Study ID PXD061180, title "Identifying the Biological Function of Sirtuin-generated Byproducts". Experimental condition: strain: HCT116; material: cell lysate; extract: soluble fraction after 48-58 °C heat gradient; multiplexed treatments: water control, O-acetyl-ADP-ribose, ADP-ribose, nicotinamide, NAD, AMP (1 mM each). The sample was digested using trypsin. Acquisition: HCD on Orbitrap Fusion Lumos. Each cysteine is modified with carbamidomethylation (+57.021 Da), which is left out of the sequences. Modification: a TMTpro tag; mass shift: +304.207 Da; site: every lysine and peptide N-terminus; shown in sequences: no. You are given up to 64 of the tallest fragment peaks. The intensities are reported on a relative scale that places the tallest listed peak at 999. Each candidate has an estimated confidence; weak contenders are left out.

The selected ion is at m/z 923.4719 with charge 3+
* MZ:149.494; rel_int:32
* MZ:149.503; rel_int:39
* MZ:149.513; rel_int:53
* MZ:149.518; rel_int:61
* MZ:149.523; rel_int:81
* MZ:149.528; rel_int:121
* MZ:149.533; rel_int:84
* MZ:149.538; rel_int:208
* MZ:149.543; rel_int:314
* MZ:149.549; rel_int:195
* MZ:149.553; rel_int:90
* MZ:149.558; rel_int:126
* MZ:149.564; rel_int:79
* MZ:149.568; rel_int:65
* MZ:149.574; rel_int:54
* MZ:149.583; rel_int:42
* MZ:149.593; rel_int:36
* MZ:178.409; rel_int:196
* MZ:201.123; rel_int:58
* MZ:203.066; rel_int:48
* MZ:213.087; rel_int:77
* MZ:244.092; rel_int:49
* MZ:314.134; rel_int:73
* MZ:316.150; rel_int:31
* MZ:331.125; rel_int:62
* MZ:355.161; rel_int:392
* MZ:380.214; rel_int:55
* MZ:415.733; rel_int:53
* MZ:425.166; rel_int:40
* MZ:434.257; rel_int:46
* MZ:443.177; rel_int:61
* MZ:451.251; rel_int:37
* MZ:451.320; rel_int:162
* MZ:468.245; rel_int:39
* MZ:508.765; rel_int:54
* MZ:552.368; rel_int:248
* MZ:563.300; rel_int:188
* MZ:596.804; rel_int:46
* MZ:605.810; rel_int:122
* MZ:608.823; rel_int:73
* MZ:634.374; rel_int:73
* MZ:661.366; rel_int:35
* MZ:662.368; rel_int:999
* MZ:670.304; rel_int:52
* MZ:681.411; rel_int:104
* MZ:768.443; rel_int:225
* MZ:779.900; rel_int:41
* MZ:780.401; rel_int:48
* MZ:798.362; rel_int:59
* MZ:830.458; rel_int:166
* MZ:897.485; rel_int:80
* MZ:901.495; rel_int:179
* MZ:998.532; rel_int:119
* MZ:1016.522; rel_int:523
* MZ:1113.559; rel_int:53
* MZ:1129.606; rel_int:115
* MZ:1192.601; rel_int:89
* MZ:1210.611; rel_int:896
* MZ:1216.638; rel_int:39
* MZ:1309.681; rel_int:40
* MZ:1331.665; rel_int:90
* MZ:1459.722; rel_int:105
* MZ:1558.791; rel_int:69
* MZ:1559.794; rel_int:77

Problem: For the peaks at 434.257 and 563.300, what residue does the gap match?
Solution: With a residue mass of 129.043, glutamate (E) matches the gap of 129.043.

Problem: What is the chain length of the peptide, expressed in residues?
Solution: Number of residues: 20.

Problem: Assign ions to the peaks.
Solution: y1 +K (451.320), y2 +T (552.368), y3 +E (681.411), y4 +S (768.443), y5 +E (897.485), y6 +T (998.532), y7 +D (1113.559), y8 +P (1210.611), y8++ (605.810), y9 +V (1309.681), b1 +E (434.257), b2 +E (563.300), b3 +V (662.368), b5 +PA (830.458), b6 +A (901.495), b7 +D (1016.522), b8 +L (1129.606), b9 +S (1216.638), b10 +D (1331.665), b11 +Q (1459.722), b12 +V (1558.791), y8-H2O (1192.601), y8-H2O++ (596.804), a3 (634.374), int LS (201.123), int SD (203.066), int PD (213.087), int DQ (244.092), int PDT (314.134), int DLS (316.150), int SDQ (331.125), int PAAD (355.161), int PDTE (443.177), int PAADL (468.245), b12 13C (1559.794)

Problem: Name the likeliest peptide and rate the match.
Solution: EEVPAADLSDQVPDTESETK
Confidence in the match: secure

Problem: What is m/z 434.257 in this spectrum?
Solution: The ion b1 accounts for m/z 434.257: the first residue (E), charge 1+.

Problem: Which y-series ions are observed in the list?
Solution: y1, y2, y3, y4, y5, y6, y7, y8 and y9.

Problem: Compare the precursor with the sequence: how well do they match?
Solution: The expected m/z is 923.4705, making the error +1.5 ppm.

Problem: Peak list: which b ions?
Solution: b1, b2, b3, b5, b6, b7, b8, b9, b10, b11 and b12.